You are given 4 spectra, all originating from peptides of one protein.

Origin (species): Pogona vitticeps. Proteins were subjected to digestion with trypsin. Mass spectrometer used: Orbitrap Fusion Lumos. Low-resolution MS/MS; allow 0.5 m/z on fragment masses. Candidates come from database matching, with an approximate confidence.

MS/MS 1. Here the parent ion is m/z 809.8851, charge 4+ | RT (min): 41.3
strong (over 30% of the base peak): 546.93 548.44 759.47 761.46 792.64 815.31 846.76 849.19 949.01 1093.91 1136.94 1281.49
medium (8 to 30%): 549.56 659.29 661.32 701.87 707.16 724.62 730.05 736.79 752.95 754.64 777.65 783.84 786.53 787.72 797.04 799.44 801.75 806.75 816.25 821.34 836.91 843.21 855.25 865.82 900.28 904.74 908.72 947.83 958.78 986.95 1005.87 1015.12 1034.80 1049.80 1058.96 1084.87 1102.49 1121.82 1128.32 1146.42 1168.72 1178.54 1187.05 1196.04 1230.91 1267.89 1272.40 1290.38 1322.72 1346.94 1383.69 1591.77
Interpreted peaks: y6 759.47; y7 +S 846.76; y13 1322.72; b10 1168.72; b12 +SQ 1383.69; b14 +HA 1591.77; b16++ +HS 908.72; b18++ +VG 986.95; b19++ +G 1015.12; b20++ +S 1058.96; b21++ +S 1102.49; b23++ +ST 1196.04; b25++ +ST 1290.38; b26++ +I 1346.94; b17-H2O++ 949.01; b23-H2O++ 1187.05
Proposed peptides:
1. SRTIESTETYSQHAHSVGGSSSTSTIPIC[Carbamidomethyl]R (prob. 0.99)

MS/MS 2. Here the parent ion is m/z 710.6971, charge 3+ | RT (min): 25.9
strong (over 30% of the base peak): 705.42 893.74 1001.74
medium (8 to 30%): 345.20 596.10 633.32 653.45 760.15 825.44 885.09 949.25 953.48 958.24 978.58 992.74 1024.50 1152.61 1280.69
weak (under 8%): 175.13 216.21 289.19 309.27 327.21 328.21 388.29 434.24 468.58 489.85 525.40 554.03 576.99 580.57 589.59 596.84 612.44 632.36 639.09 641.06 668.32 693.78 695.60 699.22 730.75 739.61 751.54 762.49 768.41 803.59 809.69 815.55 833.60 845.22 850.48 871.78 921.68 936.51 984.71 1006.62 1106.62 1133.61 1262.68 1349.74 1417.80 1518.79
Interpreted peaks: y1 +R 175.13; y2 +N 289.19; y3 +V 388.29; y4 +H 525.40; y6 +DQ 768.41; y7 +G 825.44; y8 +Q 953.48; y9 +A 1024.50; y10 +K 1152.61; y10++ 576.99; y11 +Q 1280.69; y11++ 641.06; y12 +H 1417.80; y13 +T 1518.79; y13++ 760.15; y14++ +V 809.69; y15++ +A 845.22; y16++ +P 893.74; y16+++ 596.10; y17++ +E 958.24; y18++ +S 1001.74; b2 +KS 216.21; b3 +E 345.20; b6 +PAV 612.44; b8 +TH 850.48; b9 +Q 978.58; b9++ 489.85; b10 +K 1106.62; b10++ 554.03; b11++ +A 589.59; b14++ +QGD 739.61; b15++ +Q 803.59; b17++ +HV 921.68; y8-NH3 936.51; y11-H2O 1262.68; y17-H2O++ 949.25; y18-H2O++ 992.74; y17-H2O+++ or y17-NH3+++ 633.32; y5 or b12++ 653.45
Proposed peptides:
1. KSEPAVTHQKAQGDQHVNR (prob. 0.99)

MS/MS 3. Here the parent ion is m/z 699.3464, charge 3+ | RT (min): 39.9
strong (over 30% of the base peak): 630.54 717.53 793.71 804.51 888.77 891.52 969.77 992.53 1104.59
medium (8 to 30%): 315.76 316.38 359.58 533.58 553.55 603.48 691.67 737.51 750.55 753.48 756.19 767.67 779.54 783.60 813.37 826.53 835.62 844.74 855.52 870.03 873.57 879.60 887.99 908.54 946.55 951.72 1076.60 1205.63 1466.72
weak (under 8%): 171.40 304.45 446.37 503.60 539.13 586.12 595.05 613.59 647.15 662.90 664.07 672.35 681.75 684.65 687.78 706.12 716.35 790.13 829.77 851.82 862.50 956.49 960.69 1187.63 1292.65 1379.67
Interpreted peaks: y4 446.37; y5 +S 533.58; y6 +P 630.54; y6++ 315.76; y7 +S 717.53; y8 +S 804.51; y9 +S 891.52; y10 +T 992.53; y14++ 737.51; y15++ +L 793.71; y16++ +T 844.74; y17++ +S 887.99; y18++ +Y 969.77; b7 779.54; b8 +E 908.54; b9++ +P 503.60; b10 +V 1104.59; b11 +T 1205.63; b11++ 603.48; b12 +S 1292.65; b13 +S 1379.67; b14 +S 1466.72; y9-H2O 873.57; y12-H2O++ 586.12; y16-H2O++ 835.62; y18-H2O++ 960.69; b11-H2O 1187.63; y7++ or y3 359.58
Proposed peptides:
1. GTYSTLREPVTSSSPSSPSR (prob. 0.99)

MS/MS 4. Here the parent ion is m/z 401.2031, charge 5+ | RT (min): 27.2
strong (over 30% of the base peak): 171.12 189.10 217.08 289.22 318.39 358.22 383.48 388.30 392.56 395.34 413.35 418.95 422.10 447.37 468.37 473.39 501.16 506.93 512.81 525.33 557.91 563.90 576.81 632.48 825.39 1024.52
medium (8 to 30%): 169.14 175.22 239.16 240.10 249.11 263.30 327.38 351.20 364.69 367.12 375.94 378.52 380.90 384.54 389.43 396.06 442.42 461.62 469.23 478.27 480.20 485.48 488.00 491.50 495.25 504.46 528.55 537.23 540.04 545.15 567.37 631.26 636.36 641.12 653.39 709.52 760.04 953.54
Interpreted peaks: y1 +R 175.22; y2 +N 289.22; y3 +V 388.30; y4 +H 525.33; y4++ 263.30; y5 +Q 653.39; y5++ 327.38; y7 +GD 825.39; y7++ 413.35; y8 +Q 953.54; y9 +A 1024.52; y9++ 512.81; y10++ +K 576.81; y11++ +Q 641.12; y12++ +H 709.52; y12+++ 473.39; y13++ +T 760.04; y13+++ 506.93; y14+++ +V 540.04; y15+++ +A 563.90; b2 +SE 217.08; y5-NH3 636.36; b4-H2O 367.12; b6-H2O 567.37; a2 189.10; y3 iso1 389.43
Proposed peptides:
1. SEPAVTHQKAQGDQHVNR (prob. 0.99)

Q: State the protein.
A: Sorbin and SH3 domain-containing protein 2 isoform X1 (SORBS2, A0ABM5GIG9).